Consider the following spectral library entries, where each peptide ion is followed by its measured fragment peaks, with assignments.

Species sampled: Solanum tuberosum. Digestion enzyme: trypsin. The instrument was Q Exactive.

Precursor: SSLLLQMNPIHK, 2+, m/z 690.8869
(1093.6176 m/z, 12) = y9
(980.5349 m/z, 42) = y8
(911.5712 m/z, 11)
(867.4481 m/z, 23) = y7
(850.4266 m/z, 25) = y7-NH3
(810.5236 m/z, 7)
(798.4218 m/z, 7)
(739.3911 m/z, 26) = y6
(697.4447 m/z, 12)
(608.3522 m/z, 15) = y5
(596.3873 m/z, 27)
(539.2596 m/z, 8)
(494.3098 m/z, 39) = y4
(468.2577 m/z, 11)
(401.2404 m/z, 27) = b4
(397.2061 m/z, 8)
(383.2311 m/z, 11) = b4-H2O
(373.2328 m/z, 13)
(355.2197 m/z, 9)
(348.2008 m/z, 8) = PIH internal
(344.1815 m/z, 8)
(342.2021 m/z, 8)
(326.1707 m/z, 12)
(314.2038 m/z, 8)
(288.1560 m/z, 62) = b3
(284.1703 m/z, 46) = y2
(270.1455 m/z, 100) = b3-H2O
(266.1604 m/z, 23) = y2-H2O
(260.1446 m/z, 9)
(254.1492 m/z, 9)
(251.1106 m/z, 9)
(249.0978 m/z, 8)
(244.1356 m/z, 9)
(243.1257 m/z, 19)
(242.1496 m/z, 14)
(229.1313 m/z, 42)
(227.1644 m/z, 22)
(226.1244 m/z, 8)
(225.1219 m/z, 8)
(215.1348 m/z, 14)
(213.1165 m/z, 11)
(201.1220 m/z, 38)
(199.1601 m/z, 28)
(187.1087 m/z, 35)
(185.1283 m/z, 21)
(183.1341 m/z, 15)
(175.0950 m/z, 30)
(173.1173 m/z, 15)
(171.1149 m/z, 10)
(169.1095 m/z, 9)
(159.0945 m/z, 13)
(157.0984 m/z, 19)
(156.0787 m/z, 10)
(155.0918 m/z, 9)
(147.1049 m/z, 35)
(143.1096 m/z, 10)
(136.0761 m/z, 21)
(130.0799 m/z, 22)
(129.0985 m/z, 50)
(120.0818 m/z, 30)
(110.0725 m/z, 41) = imm. H
(104.0544 m/z, 8) = imm. M
(102.0570 m/z, 13)
(101.0761 m/z, 15)
Certainty: 99%

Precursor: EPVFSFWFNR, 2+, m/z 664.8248
(1107.6184 m/z, 6)
(1102.5457 m/z, 5) = y8
(1058.5339 m/z, 8)
(1003.4775 m/z, 16) = y7
(994.5356 m/z, 15)
(895.4680 m/z, 5)
(856.4096 m/z, 25) = y6
(831.4698 m/z, 10)
(780.4430 m/z, 5)
(769.3746 m/z, 13) = y5
(716.4454 m/z, 9)
(633.3734 m/z, 5)
(622.3087 m/z, 14) = y4
(569.3681 m/z, 7)
(534.3075 m/z, 10)
(524.2480 m/z, 3)
(470.3091 m/z, 10)
(454.2647 m/z, 10)
(436.2280 m/z, 13) = y3
(435.2372 m/z, 3)
(427.2289 m/z, 3)
(419.2010 m/z, 3) = y3-NH3
(371.2358 m/z, 4)
(341.1842 m/z, 21)
(329.1806 m/z, 3)
(323.1741 m/z, 4)
(308.1608 m/z, 3) = b3-H2O
(289.1623 m/z, 6) = y2
(288.2020 m/z, 3)
(280.1641 m/z, 11)
(277.1526 m/z, 10)
(272.1423 m/z, 4)
(249.1603 m/z, 45)
(247.1369 m/z, 4)
(244.1340 m/z, 6)
(242.1538 m/z, 6)
(235.1092 m/z, 7)
(226.1204 m/z, 5)
(219.1502 m/z, 8)
(213.0976 m/z, 14)
(209.0926 m/z, 11) = b2-H2O
(207.1134 m/z, 5)
(201.1189 m/z, 4)
(199.1204 m/z, 8)
(197.1331 m/z, 6)
(187.1176 m/z, 4)
(185.1224 m/z, 7)
(181.0979 m/z, 8)
(175.1163 m/z, 18) = y1
(173.1188 m/z, 3)
(169.1281 m/z, 6)
(159.0919 m/z, 9) = imm. W
(157.0969 m/z, 5)
(147.1036 m/z, 5)
(143.0935 m/z, 7)
(136.0766 m/z, 100)
(130.0705 m/z, 6)
(129.1016 m/z, 27)
(120.0818 m/z, 56) = imm. F
(119.0501 m/z, 4)
(115.0819 m/z, 5)
(110.0729 m/z, 5)
(102.0562 m/z, 4) = a1
(101.0780 m/z, 3)
Certainty: 99%